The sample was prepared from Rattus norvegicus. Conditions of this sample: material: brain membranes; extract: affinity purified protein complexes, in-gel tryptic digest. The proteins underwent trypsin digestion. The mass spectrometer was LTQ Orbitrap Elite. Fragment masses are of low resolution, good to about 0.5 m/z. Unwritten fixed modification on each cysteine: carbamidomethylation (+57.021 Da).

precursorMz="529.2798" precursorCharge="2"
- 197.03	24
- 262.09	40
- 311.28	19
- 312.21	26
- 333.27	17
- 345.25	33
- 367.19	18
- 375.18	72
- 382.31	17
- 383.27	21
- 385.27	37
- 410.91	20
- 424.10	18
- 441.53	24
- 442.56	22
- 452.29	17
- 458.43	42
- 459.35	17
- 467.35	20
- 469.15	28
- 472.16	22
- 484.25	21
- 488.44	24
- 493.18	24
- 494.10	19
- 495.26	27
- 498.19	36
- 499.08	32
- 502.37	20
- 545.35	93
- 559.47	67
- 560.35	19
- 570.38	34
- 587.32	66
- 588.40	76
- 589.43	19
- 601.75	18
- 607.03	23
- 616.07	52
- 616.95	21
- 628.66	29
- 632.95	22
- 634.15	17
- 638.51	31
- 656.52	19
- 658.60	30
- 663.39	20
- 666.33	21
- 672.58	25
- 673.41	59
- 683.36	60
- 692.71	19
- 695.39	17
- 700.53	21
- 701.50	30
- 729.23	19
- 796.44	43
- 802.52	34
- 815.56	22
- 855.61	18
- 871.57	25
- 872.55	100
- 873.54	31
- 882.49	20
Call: (+27.99)-LNEQGLLDK [fairly high, 90%]
PTMs: formylation on the N-terminus
Matched intensity: 28%
Backbone bonds with an ion: 6 of 8
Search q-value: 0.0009
Order not fixed by the main ion series: L1-N2, D8-K9
Annotation: y2 262.09, y3 375.18, y4 488.44, y5 545.35, y6 673.41, y7 802.52, b3 385.27, b5 570.38, b6 683.36, b7 796.44, b3-H2O 367.19, b4-H2O 495.26, b6-NH3 666.33